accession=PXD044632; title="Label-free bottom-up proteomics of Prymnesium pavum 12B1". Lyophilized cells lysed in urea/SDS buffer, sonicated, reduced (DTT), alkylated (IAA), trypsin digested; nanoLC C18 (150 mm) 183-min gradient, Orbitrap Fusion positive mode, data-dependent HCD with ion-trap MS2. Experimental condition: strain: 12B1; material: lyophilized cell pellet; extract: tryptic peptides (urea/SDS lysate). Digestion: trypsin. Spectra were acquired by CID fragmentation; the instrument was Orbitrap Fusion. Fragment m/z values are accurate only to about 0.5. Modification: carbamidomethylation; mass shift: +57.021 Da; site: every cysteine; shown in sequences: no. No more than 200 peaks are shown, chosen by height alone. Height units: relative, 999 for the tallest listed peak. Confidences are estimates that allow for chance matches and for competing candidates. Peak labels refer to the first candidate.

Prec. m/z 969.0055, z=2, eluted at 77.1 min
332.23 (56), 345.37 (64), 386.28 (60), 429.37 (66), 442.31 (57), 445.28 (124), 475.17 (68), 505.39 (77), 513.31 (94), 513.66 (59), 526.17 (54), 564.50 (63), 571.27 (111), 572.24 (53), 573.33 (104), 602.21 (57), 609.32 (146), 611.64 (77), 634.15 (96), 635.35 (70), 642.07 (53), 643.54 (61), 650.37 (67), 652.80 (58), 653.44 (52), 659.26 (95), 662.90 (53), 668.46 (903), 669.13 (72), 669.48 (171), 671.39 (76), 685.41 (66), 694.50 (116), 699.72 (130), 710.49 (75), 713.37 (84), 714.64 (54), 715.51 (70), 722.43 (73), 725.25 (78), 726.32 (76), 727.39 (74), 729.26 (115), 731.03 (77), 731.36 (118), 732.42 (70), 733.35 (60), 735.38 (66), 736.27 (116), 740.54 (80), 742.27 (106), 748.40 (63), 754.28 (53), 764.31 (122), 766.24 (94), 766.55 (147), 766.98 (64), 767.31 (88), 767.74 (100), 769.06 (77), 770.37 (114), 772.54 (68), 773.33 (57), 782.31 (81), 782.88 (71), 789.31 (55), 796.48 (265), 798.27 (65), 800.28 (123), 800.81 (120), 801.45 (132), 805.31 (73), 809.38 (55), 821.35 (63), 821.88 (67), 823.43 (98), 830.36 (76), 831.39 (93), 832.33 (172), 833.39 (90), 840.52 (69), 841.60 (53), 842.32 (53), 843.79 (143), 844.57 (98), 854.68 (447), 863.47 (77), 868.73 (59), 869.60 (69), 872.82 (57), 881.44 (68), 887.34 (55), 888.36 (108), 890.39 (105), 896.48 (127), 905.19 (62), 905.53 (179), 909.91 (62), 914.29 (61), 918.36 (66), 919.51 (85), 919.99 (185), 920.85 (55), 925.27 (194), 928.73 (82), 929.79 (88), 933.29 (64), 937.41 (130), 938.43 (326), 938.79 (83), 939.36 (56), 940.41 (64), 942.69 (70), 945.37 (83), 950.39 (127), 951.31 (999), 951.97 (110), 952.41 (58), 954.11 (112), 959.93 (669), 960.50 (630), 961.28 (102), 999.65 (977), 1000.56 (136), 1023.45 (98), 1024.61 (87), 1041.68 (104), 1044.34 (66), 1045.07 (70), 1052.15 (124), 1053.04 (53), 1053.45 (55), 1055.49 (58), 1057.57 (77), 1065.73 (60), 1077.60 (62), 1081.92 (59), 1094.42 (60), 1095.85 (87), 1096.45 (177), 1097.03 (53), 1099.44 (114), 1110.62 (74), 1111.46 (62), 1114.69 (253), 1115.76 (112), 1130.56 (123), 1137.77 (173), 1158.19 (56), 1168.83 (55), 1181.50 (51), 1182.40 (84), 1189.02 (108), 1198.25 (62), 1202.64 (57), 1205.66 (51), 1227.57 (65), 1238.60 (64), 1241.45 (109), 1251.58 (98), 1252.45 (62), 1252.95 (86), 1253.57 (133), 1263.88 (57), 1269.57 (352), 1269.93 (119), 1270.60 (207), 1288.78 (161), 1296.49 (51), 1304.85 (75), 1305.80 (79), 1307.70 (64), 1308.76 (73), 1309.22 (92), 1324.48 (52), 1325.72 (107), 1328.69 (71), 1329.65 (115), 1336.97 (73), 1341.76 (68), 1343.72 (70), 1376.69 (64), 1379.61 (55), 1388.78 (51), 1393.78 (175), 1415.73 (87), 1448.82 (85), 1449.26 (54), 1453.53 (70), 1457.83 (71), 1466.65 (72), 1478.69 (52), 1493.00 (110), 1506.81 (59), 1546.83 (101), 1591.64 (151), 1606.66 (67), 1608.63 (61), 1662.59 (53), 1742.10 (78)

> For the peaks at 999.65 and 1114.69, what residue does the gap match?
The residue mass of aspartate (D) is 115.03, which matches the gap of 115.04.

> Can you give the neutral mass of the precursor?
1935.996 Da [(m/z − 1.00728) × 2].

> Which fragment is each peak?
332.23 = y3, 445.28 = y4, 609.32 = b6, 710.49 = b7, 823.43 = b8, 919.51 = y18++, 938.43 = b9, 959.93 = parent-H2O++, 999.65 = y10, 1000.56 = y10 iso1, 1114.69 = y11, 1115.76 = y11 iso1, 1393.78 = b14, 1546.83 = y15

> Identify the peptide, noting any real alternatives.
VPGHSMTIDPVSTAVLGQK (99%)

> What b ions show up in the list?
b6, b7, b8, b9 and b14.

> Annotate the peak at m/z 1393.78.
You are looking at b14 at m/z 1393.78, which corresponds to the first 14 residues (VPGHSMTIDPVSTA), charge 1+.

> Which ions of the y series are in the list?
y3, y4, y10, y11, y15 and y18.